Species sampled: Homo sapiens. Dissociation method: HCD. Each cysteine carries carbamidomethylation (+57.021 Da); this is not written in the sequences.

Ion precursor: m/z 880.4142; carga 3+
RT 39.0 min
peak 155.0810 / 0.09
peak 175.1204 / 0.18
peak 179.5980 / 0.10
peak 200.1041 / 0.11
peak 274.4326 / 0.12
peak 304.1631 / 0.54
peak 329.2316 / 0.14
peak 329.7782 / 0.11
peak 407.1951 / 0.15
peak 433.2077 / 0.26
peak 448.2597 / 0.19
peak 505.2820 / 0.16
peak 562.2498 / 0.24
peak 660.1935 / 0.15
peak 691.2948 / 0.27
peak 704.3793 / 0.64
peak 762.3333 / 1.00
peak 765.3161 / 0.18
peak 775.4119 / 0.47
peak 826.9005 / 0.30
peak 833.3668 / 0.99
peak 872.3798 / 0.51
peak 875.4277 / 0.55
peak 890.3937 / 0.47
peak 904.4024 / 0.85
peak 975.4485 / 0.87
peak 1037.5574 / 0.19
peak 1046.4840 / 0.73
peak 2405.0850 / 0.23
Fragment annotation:
m/z 175.1204: y1
m/z 304.1631: y2
m/z 433.2077: y3
m/z 562.2498: y4
m/z 691.2948: y5
m/z 833.3668: y7
m/z 904.4024: y8
m/z 975.4485: y9
m/z 1046.4840: y10
m/z 826.9005: y17 2+
m/z 875.4277: y18 2+
m/z 762.3333: b9
m/z 890.3937: b11
m/z 872.3798: b11-H2O
m/z 155.0810: internal-PG
m/z 200.1041: internal-AQ
m/z 448.2597: internal-PPPGV
m/z 505.2820: internal-PPPGVG
Matches:
1) SGASDLSGSGAPPPGVGAQAAAAAEEEER (90%)
Elemental formula: C107H171N33O45; Theoretical neutral mass: 2638.2107 Da; Intensity explained: 77%; Bonds covered: 12 of 28; From protein: TBC1 domain family member 25 (TBC1D25, Q3MII6); Residues: 5-33; Species: Homo sapiens; Neutral mass: 2638.221 Da; Stretches of unproven order: S1-S9, G10-A11, P13-Q19